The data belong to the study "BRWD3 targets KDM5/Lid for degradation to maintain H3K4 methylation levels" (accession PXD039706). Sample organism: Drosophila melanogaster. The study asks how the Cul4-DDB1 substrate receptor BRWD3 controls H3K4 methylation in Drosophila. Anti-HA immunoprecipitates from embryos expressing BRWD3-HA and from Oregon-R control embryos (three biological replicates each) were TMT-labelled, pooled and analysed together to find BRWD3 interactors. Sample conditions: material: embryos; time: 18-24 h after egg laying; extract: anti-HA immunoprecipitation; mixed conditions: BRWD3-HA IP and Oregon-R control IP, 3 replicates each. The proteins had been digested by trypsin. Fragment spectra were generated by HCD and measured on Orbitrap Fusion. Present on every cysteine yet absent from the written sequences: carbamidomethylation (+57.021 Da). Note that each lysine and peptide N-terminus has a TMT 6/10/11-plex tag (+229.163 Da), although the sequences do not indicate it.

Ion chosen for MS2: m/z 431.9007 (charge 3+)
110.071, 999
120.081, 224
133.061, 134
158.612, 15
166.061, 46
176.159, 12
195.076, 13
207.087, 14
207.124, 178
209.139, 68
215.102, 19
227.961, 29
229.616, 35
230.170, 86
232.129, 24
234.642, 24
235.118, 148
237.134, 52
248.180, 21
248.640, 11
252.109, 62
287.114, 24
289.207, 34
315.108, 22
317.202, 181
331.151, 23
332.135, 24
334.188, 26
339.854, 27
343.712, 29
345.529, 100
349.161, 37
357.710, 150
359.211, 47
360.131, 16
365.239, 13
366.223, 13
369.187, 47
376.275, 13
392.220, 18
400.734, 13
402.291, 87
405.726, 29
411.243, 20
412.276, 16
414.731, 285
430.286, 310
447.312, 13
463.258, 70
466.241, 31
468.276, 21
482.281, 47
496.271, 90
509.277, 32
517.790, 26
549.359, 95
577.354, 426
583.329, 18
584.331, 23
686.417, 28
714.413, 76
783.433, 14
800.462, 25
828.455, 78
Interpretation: SLFHNPHVN (99%)
Modifications: only the fixed ones
Monoisotopic mass: 1292.6829 Da
Matched intensity: 82%
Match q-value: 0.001
Protein match: Levy, isoform A (levy, Q9W1N3)
Species: Drosophila melanogaster
Measured neutral mass: 1292.680 Da
Cleavage: one end was not made by the enzyme
Order not fixed by the main ion series: none
Ions assigned: {"Imm-H": 110.071, "b3": 577.354, "b2": 430.286, "b5++": 414.731, "Imm-F": 120.081, "b1": 317.202, "internal PH-CO": 207.124, "b4++": 357.710, "internal PH": 235.118, "y1": 133.061, "a3": 549.359, "a2": 402.291, "tag ion": 230.170, "b5": 828.455, "b4": 714.413, "b6++": 463.258, "internal HV-CO": 209.139, "internal HN": 252.109, "internal HV": 237.134, "y3": 369.187, "internal HNP": 349.161, "a1": 289.207, "y4": 466.241, "b5-H2O++": 405.726, "a4": 686.417, "internal PHV": 334.188, "a5": 800.462, "y2": 232.129, "y2-NH3": 215.102, "b2-H2O": 412.276}